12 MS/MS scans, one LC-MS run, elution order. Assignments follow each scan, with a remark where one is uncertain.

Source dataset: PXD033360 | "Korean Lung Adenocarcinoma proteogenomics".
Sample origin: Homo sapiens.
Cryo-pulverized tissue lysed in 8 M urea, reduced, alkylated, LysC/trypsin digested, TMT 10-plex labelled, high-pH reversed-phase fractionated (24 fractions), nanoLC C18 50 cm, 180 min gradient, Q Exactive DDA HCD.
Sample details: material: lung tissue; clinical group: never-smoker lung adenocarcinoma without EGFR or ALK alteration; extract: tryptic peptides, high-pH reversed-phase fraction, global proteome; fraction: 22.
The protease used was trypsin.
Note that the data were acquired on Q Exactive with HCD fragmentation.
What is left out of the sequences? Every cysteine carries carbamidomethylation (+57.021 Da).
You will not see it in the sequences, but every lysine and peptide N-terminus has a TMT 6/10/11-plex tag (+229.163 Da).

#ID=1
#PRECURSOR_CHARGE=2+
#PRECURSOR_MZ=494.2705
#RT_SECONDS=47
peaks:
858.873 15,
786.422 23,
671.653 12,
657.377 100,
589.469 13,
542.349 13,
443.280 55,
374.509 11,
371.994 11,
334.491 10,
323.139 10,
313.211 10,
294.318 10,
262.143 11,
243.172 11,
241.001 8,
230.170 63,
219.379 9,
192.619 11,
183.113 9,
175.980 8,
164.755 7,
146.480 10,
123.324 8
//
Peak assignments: -
Call: none found

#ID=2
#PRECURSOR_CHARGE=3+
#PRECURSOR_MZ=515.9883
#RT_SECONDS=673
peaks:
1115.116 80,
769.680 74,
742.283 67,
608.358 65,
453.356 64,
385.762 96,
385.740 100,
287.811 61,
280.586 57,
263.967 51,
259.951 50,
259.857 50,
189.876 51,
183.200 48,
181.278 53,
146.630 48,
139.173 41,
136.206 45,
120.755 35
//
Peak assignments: -
Call: none found

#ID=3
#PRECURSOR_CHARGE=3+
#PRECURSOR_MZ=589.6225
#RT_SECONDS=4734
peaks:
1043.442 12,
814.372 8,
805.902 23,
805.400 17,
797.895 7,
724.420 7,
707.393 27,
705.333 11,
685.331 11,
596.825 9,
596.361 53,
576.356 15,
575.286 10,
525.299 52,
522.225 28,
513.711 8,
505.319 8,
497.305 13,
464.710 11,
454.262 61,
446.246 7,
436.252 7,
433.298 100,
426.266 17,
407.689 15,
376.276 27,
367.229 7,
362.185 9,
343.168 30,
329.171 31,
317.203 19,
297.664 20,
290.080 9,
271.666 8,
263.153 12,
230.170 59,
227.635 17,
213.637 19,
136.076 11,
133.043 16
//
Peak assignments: -
Call: unidentified

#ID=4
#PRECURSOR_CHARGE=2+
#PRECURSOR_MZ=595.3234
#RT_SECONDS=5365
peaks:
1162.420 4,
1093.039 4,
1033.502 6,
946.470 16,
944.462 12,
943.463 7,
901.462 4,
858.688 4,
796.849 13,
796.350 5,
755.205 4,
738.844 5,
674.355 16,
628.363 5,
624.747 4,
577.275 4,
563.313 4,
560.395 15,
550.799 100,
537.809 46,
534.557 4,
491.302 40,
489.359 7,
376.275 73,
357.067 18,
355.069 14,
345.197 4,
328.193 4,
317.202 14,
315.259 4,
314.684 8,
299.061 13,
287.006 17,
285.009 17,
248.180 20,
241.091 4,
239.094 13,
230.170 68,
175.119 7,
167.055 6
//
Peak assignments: -
Call: not identified

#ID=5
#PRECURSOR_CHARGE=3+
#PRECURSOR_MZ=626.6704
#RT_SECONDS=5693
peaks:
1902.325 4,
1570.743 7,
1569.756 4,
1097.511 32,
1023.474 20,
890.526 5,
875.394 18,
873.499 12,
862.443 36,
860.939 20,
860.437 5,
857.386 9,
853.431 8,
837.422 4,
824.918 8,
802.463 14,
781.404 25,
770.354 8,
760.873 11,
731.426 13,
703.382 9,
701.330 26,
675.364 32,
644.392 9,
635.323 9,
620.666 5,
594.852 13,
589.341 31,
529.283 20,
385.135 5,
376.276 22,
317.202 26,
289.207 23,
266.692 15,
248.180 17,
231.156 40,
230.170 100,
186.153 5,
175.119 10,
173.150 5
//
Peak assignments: cleaved tag (230.170); y11(2+) (675.364); y9(2+) (589.341); b5 (701.330); b1 (317.202); y13(2+) (781.404); a1 (289.207); y1 (376.276); b3 (529.283); b7 (875.394); y2(2+) (266.692); y5-NH3 (802.463); y4-NH3 (731.426); y6-NH3 (873.499); b7-H2O (857.386); y3-NH3 (644.392); b6-H2O (770.354); internal-PDGD (385.135); y6 (890.526); p-H2O(3+) (620.666)
Call: SPDGDSSLAASERK
P(correct): 99%
Modifications: only the fixed ones

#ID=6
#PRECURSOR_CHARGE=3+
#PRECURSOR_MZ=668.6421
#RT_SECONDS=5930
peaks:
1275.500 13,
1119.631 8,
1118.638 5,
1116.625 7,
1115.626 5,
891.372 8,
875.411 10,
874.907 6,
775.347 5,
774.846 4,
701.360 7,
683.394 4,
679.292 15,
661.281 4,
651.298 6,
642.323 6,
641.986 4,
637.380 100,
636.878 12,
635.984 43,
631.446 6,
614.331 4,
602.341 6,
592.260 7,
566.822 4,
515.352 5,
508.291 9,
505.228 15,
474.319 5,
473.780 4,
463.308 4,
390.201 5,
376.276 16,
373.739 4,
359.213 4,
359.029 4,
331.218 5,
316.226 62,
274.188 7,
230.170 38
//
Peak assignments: -
Call: unknown

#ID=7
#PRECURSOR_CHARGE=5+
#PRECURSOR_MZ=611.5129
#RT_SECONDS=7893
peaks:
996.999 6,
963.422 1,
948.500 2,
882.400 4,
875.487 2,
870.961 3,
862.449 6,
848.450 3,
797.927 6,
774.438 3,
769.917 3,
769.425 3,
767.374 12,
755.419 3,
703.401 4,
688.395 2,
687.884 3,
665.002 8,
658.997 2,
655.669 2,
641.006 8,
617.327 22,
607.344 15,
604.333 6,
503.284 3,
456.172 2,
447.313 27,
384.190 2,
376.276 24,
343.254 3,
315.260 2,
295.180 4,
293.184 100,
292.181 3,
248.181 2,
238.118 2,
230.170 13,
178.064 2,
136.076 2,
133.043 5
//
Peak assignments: -
Call: no confident match

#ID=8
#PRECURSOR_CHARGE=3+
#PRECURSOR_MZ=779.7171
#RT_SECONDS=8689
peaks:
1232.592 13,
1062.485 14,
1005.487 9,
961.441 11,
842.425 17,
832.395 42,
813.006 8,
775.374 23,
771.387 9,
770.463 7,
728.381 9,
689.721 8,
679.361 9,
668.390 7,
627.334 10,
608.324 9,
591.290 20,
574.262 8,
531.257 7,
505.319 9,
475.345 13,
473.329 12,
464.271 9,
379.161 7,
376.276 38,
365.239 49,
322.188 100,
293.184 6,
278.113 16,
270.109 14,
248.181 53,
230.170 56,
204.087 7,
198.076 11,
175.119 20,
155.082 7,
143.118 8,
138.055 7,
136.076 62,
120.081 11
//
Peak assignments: -
Call: no confident match

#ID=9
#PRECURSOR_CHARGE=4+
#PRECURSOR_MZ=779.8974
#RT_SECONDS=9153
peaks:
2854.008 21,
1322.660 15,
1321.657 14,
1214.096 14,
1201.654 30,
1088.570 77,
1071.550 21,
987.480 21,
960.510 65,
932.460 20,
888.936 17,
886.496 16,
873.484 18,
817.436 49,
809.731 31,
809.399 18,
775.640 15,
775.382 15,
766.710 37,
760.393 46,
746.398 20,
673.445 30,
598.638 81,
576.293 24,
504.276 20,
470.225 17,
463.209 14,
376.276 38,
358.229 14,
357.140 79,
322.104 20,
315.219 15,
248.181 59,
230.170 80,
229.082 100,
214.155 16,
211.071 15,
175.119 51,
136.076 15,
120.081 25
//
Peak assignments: -
Call: no peptide assigned

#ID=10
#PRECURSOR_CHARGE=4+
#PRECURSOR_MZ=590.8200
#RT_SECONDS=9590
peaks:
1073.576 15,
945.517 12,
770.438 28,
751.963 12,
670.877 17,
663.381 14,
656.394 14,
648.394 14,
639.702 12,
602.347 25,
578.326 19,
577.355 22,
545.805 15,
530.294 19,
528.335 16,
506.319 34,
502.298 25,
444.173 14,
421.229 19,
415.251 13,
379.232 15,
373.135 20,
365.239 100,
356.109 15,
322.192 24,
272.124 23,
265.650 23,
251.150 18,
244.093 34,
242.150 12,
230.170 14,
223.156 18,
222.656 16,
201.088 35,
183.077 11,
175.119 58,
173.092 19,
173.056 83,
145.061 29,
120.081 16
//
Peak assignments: -
Call: no confident match

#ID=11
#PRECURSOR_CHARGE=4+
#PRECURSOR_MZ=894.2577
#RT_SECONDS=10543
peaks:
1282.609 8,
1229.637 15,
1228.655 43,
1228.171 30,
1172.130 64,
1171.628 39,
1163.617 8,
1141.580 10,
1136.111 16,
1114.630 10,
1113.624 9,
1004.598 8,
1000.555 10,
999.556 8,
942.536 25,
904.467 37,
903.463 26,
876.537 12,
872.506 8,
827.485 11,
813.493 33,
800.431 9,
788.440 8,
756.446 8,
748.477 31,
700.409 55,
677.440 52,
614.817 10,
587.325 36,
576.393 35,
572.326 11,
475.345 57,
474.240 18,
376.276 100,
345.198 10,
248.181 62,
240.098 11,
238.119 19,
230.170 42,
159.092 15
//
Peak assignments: -
Call: unknown

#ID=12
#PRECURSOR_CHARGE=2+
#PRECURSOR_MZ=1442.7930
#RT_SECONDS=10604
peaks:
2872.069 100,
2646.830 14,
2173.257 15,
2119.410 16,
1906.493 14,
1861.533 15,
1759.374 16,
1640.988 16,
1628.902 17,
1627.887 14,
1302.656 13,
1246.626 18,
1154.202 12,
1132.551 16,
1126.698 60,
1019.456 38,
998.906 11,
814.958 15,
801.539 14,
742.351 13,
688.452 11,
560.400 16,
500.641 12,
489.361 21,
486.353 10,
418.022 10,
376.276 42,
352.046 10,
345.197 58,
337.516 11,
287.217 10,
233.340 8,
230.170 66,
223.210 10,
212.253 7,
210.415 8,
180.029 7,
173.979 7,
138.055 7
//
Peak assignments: cleaved tag (230.170); y8 (1126.698); b1 (345.197); y1 (376.276); b7 (1019.456); y2 (489.361); b8 (1132.551); y3 (560.400); y5 (801.539); b5 (742.351); b10 (1302.656); y4 (688.452)
Call: DPGENYNLLGGVAGATPEVLQALK
P(correct): 90%
Modifications: only the fixed ones